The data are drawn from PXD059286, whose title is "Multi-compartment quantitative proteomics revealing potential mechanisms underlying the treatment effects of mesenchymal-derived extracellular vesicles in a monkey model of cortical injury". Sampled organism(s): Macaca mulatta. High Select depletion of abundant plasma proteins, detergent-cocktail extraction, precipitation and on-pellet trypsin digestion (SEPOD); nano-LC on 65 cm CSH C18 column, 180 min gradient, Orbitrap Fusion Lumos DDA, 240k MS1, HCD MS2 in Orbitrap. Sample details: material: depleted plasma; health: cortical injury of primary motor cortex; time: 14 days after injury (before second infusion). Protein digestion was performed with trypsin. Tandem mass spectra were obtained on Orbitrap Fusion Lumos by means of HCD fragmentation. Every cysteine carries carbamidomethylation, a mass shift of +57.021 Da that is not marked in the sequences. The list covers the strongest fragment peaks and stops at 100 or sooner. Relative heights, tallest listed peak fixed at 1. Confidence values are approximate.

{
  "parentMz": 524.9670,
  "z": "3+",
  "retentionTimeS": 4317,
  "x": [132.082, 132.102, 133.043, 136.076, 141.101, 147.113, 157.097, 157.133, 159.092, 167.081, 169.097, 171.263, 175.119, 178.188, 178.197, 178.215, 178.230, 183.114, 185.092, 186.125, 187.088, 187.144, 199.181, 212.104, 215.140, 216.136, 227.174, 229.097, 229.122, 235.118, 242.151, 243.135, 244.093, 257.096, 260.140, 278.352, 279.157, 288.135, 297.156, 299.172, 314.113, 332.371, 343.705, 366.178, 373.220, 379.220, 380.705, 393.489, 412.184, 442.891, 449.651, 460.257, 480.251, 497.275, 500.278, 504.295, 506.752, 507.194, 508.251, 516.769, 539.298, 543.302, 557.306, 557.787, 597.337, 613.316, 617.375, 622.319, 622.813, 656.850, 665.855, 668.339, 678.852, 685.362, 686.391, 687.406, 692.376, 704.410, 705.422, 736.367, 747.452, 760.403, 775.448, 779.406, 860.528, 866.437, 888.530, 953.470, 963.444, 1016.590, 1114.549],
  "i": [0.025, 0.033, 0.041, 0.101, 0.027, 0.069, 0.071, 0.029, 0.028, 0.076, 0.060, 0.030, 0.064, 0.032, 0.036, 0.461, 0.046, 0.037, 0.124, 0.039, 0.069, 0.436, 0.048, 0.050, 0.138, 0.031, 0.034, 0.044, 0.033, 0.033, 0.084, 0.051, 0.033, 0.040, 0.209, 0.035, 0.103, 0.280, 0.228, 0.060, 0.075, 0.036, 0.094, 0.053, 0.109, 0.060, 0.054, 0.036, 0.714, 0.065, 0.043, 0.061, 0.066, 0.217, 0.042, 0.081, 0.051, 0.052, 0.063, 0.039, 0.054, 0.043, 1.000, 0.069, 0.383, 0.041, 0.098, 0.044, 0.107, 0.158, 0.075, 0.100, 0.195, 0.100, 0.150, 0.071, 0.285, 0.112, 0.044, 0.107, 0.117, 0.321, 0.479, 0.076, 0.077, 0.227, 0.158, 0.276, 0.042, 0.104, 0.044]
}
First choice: RTFVLSALQPSPTR [99%]
Formula: C70H117N21O20
Mass error: +0.5 ppm
Bond coverage: 9 of 13
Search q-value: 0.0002
Peak annotations: 175.119: y1, 373.220: y3, 460.257: y4, 557.306: y5, 279.157: y5++, 685.362: y6, 504.295: b4, 617.375: b5, 704.410: b6, 775.448: b7, 888.530: b8, 1016.590: b9, 539.298: y5-H2O, 668.339: y6-NH3, 343.705: b6-H2O++, 379.220: b7-H2O++, 747.452: a7